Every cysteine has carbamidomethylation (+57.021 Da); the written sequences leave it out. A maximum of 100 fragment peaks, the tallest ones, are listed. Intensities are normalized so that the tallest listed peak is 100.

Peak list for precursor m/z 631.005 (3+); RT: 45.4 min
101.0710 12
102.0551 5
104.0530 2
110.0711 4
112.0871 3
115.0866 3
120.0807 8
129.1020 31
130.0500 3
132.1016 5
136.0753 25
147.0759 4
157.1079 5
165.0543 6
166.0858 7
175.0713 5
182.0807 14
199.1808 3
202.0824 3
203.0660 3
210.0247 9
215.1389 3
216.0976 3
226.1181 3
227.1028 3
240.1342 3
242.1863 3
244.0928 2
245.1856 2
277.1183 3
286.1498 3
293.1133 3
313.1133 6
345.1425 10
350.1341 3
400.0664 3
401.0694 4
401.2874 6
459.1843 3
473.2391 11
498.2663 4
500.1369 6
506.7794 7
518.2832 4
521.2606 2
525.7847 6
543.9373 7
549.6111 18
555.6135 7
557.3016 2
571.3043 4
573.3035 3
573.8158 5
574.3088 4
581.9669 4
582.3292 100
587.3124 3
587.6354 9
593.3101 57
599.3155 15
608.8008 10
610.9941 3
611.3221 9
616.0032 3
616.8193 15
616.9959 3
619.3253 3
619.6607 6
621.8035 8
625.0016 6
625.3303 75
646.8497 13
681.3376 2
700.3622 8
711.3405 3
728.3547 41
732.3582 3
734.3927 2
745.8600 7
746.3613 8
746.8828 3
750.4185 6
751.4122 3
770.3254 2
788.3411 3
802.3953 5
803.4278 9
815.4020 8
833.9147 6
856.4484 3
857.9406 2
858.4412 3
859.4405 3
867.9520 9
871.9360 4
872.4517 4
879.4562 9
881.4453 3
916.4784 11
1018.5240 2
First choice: RELAEEKREGYERLL
How sure: 99%
Backbone bonds with an ion: 12 of 14 | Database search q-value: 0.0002 | From protein: Ferritin light chain (FTL, P02792) | Residues: 53-67 | Organism: Homo sapiens | Neutral mass: 1889.993 Da | Stretches of unproven order: A4-E5, G10-Y11
Annotated peaks: 132.10 [y1], 245.19 [y2], 401.29 [y3], 750.42 [y6], 879.46 [y7], 518.28 [y8^2], 582.33 [y9^2], 646.85 [y10^2], 746.88 [y12^2], 803.43 [y13^2], 867.95 [y14^2], 286.15 [b2], 599.32 [b5], 728.35 [b6], 856.45 [b7], 506.78 [b8^2], 571.30 [b9^2], 681.34 [b11^2], 745.86 [b12^2], 1018.52 [y8-17], 573.82 [y9-17^2], 859.44 [y14-17^2], 498.27 [b8-17^2], 815.40 [b13-17^2], 871.94 [b14-17^2], 700.36 [a6], 625.00 [prec-18^3], 625.33 [prec-17^3], 293.11 [int YE], 350.13 [int EGY], 102.06 [imm(E)], 112.09 [imm(R-17)], 136.08 [imm(Y)], 746.36 [b12^2 iso1]

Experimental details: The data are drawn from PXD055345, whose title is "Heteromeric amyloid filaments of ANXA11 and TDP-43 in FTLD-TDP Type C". Sampled organism(s): Homo sapiens. The sample: material: prefrontal cortex, sarkosyl-insoluble filament extract; clinical group: FTLD-TDP type C; extract: sarkosyl-insoluble, chymotrypsin digest; fraction: 1. Enzyme: chymotrypsin. Acquisition details: instrument Q Exactive Plus, fragmentation HCD.